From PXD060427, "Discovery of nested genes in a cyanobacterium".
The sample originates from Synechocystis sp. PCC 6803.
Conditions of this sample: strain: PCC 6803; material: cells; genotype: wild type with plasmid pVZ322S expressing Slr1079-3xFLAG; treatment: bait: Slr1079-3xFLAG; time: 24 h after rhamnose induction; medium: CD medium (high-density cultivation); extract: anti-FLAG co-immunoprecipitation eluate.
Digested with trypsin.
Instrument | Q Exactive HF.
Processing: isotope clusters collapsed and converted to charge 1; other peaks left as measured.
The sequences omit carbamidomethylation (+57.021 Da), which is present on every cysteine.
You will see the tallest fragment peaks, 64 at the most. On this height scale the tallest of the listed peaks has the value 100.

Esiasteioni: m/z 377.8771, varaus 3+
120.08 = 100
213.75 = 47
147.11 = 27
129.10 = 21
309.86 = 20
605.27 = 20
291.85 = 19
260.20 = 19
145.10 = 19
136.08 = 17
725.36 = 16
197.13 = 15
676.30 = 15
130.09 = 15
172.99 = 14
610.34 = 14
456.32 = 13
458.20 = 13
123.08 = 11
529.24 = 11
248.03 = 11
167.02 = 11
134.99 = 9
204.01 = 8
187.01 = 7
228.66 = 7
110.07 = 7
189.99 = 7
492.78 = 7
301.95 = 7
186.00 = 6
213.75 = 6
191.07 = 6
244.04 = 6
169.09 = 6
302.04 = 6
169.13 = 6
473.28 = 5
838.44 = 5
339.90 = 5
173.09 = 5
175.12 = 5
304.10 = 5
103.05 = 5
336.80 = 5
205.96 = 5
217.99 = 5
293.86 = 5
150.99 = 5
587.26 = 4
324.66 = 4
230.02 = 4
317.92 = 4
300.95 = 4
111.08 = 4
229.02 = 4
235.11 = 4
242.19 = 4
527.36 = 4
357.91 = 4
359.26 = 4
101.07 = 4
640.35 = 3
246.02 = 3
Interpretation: FGREDAPVLK (firm)
Matched intensity: 39%; Bonds covered: 6 of 9; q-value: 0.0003; Protein match: Tryptophan--tRNA ligase (trpS, P73655); Position in protein: 168-177; Measured neutral mass: 1130.609 Da; Order not shown by the fragments: G2-D5
Marked peaks:
120.08 → immonium F
129.10 → y1-H2O
130.09 → y1-NH3
147.11 → y1
228.66 → y4++
242.19 → y2-H2O
260.20 → y2
359.26 → y3
456.32 → y4
458.20 → internal GRED
492.78 → y9++
527.36 → y5
587.26 → b5-H2O
605.27 → b5
676.30 → b6